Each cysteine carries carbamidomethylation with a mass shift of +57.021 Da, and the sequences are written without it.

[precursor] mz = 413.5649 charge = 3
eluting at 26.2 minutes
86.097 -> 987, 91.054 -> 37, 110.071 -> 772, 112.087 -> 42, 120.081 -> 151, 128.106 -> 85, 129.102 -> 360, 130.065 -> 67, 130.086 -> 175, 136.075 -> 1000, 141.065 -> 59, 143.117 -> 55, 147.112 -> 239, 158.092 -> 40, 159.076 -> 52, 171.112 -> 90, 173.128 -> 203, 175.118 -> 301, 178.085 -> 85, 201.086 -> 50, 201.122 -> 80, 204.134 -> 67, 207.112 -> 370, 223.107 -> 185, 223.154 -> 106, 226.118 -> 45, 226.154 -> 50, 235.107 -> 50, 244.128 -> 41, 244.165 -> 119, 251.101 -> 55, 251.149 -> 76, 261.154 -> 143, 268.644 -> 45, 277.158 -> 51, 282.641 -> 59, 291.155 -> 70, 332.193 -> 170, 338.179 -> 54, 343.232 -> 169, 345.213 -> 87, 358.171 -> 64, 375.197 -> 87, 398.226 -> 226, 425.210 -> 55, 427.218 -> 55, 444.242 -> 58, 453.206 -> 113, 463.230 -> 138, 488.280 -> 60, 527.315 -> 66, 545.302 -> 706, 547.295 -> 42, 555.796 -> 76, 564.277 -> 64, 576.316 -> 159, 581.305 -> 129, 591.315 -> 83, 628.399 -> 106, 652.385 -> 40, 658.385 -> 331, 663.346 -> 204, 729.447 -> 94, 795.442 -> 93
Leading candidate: KN(+0.98)SIHIGIAER [0.98]
Formula: C53H91N17O17; Calculated monoisotopic mass: 1237.6779 Da; Mass error: -4.0 ppm; Share of listed intensity explained: 51%; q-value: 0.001; Precursor neutral mass: 1237.673 Da
Marked peaks: 86.10 (immonium L/I) | 110.07 (immonium H) | 545.30 (y5+) | 658.39 (y6+) | 175.12 (y1+) | 398.23 (y7++) | 173.13 (SI-CO internal) | 581.31 (b5+) | 453.21 (N(+0.98)SIH internal) | 223.15 (IH-CO internal) | 795.44 (y7+) | 171.11 (IG internal) | 375.20 (y3+) | 201.12 (SI internal) | 555.80 (y10++) | 251.15 (IH internal) | 291.16 (b5++) | 358.17 (y3-NH3+) | 564.28 (b5-NH3+) | 488.28 (y4+) | 282.64 (b5-NH3++) | 444.24 (b4+) | 143.12 (IG-CO internal) | 427.22 (b4-NH3+) | 338.18 (SIH internal) | 201.09 (AE internal) | 226.12 (b2-H2O+) | 112.09 (immonium R-NH3) | 244.13 (b2+) | 158.09 (y1-NH3+)

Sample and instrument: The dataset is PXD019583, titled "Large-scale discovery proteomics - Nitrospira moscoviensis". The sample was prepared from Nitrospira moscoviensis. Experimental condition: run type: fraction series; strain: M-1; genome: NZ_CP011801.1; material: cells; medium: NOB mineral salts medium with nitrite; setting: membrane bioreactor, steady state; extract: soluble protein fraction, high pH reversed-phase fractionated; fraction: high pH fraction 3. The peptides come from proteins digested with trypsin. Spectrometer: Q Exactive.